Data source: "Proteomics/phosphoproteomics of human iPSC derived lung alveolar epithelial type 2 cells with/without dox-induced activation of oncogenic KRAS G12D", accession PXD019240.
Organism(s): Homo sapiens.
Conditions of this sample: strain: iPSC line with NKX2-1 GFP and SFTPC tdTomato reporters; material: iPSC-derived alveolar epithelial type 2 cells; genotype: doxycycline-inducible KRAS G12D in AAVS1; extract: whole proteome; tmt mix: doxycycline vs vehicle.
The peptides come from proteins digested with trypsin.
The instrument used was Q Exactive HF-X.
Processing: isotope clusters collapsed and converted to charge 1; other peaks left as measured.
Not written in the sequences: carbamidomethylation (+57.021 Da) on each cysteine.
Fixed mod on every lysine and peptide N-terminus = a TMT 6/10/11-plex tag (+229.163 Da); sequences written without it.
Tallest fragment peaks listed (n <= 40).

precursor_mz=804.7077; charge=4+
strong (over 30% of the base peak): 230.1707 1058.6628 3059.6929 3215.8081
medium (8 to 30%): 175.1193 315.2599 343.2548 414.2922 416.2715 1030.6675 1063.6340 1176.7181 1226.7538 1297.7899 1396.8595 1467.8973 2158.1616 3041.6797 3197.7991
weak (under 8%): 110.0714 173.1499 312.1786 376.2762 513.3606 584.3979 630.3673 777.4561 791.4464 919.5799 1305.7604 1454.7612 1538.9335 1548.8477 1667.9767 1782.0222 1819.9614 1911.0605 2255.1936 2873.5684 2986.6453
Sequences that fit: {"LASEAKPAAVAAENEEIGSHIKHR": "99%"}
Monoisotopic mass: 3214.8031 Da | Mass error: -0.4 ppm | Share of listed intensity explained: 76% | Cleavages seen: 17 of 23 | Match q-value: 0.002 | Protein match: Talin-1 (TLN1, Q9Y490) | Organism: Homo sapiens | Residues whose order the peaks leave open: S3-E4, A5-K6, P7-A8, G18-S19, H20-K22
Identified fragments:
- imm. H, 110.0714
- y1, 175.1193
- cleaved tag, 230.1707
- y2, 312.1786
- a1, 315.2599
- b1, 343.2548
- b2, 414.2922
- b4, 630.3673
- y5, 919.5799
- a6, 1030.6675
- b6, 1058.6628
- y7, 1063.6340
- y8, 1176.7181
- b8, 1226.7538
- b9, 1297.7899
- y9, 1305.7604
- b10, 1396.8595
- b11, 1467.8973
- b12, 1538.9335
- y11, 1548.8477
- b13, 1667.9767
- b14, 1782.0222
- y14, 1819.9614
- b15, 1911.0605
- y18, 2158.1616
- y23, 2873.5684
- b23, 3041.6797
- p, 3215.8081